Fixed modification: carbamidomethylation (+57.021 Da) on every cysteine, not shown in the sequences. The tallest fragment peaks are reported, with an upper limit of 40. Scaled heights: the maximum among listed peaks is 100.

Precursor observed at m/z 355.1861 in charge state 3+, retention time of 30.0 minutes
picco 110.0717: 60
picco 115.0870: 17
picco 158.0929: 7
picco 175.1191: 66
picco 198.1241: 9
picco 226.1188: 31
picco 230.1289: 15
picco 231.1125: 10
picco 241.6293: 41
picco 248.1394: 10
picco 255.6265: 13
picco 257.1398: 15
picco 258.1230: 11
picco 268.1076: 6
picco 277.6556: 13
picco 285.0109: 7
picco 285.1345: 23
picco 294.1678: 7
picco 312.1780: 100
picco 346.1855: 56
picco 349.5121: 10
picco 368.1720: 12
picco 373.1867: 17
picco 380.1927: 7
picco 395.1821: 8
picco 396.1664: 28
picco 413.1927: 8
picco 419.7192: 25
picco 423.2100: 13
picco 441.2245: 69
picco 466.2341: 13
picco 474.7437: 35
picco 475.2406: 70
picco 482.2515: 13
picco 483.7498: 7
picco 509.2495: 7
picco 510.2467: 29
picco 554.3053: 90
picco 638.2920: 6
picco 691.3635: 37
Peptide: PQFHLEHR
Chance of being right: 99%
Also possible: nothing close
Mods: none
Molecular formula: C48H70N16O12
Calculated monoisotopic mass: 1062.5359 Da
Explained intensity: 81%
Protein: Guanylate cyclase soluble subunit beta-1 (GUCY1B1, Q02153)
Protein positions: 580-587
Measured neutral mass: 1062.536 Da
Order not shown by the fragments: none
Ion assignments: 175.1191 [y1+] | 312.1780 [y2+] | 441.2245 [y3+] | 554.3053 [y4+] | 277.6556 [y4++] | 691.3635 [y5+] | 346.1855 [y5++] | 419.7192 [y6++] | 483.7498 [y7++] | 226.1188 [b2+] | 373.1867 [b3+] | 510.2467 [b4+] | 255.6265 [b4++] | 158.0929 [y1-NH3+] | 294.1678 [y2-H2O+] | 423.2100 [y3-H2O+] | 474.7437 [y7-H2O++] | 475.2406 [y7-NH3++] | 198.1241 [a2+] | 482.2515 [a4+] | 349.5121 [p-NH3+++] | 257.1398 [internal FH-CO] | 285.1345 [internal FH] | 380.1927 [internal HLE] | 413.1927 [internal QFH] | 110.0717 [immonium H]

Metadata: Sample: Homo sapiens. Precursors were fragmented using HCD.